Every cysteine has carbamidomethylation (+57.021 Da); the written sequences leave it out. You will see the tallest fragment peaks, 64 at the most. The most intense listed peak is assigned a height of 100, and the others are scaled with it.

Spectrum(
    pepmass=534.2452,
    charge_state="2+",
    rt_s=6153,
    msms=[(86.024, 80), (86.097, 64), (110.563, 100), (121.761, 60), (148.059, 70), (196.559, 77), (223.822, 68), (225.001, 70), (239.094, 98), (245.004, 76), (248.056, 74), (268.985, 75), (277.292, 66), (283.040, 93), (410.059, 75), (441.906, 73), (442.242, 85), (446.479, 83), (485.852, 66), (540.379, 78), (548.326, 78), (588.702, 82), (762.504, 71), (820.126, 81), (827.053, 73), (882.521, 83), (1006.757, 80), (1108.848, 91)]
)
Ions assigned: y4 (548.33) | imm(L/I) (86.10)
Putative IDs:
- CEETLYPR [0.60]

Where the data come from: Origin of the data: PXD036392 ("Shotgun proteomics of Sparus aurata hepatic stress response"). Sample origin: Sparus aurata. Experimental condition: material: liver; trial: net handling; time: 45 days. Peptides were generated by digestion with trypsin. Mass spectrometer: Q Exactive.